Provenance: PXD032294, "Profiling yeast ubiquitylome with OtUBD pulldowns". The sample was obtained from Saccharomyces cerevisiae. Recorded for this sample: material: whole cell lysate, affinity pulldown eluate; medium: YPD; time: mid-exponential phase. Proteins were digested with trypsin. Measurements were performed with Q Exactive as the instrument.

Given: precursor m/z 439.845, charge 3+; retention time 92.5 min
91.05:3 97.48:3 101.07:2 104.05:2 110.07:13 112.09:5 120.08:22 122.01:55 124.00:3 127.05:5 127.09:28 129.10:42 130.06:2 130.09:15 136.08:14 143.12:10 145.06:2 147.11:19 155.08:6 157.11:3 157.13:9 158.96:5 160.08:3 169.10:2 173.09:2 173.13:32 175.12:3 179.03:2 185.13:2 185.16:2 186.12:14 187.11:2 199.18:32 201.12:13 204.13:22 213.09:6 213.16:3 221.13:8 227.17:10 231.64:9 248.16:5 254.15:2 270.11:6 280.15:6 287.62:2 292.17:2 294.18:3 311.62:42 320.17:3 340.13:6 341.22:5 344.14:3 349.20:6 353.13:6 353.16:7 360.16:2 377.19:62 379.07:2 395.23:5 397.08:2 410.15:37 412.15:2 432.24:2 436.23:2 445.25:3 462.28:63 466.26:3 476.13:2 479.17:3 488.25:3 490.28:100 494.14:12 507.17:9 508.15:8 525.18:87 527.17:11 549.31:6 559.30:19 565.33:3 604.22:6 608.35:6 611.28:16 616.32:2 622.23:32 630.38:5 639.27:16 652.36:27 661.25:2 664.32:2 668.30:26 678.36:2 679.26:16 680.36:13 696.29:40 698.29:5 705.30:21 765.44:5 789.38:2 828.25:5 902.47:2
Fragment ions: y1 +K (147.11), y2 +G (204.13), y3 +C(mmts) (353.13), y4 +G (410.15), y5 +N(deam) (525.18), y6 +P (622.23), y6^2 (311.62), y7 +G (679.26), y7^2 (340.13), y8 +C(mmts) (828.25), b2 +RY (320.17), b3 +G (377.19), b4 +I (490.28), b5 +C(mmts) (639.27), b6 +G (696.29), y1-H2O (129.10), y1-NH3 (130.09), y2-H2O (186.12), y2-NH3 (187.11), y5-NH3 (508.15), b3-NH3 (360.16), a2 (292.17), a3 (349.20), a4 (462.28), a5 (611.28), a6 (668.30), int GP-CO (127.09), int GP (155.08), int PN(deam) (213.09), int GPN(deam) (270.11), int N(deam)GC(mmts)G (379.07), int PN(deam)GC(mmts)G (476.13), immonium R-NH3 (112.09), immonium Y (136.08)
Call: RYGIC(mmts)GPN(deam)GC(mmts)GK
Probability: 0.99
Competing matches: n/a
Mods: methylthio (MMTS) blocking on C5, deamidation on N8 and methylthio (MMTS) blocking on C10
Chemical formula: C52H84N16O16S4
Share of listed intensity explained: 61%
Protein match: Elongation factor 3A (YEF3, P16521)
Taxon: Saccharomyces cerevisiae
Precursor neutral mass: 1316.513 Da
Order not fixed by the main ion series: R1-Y2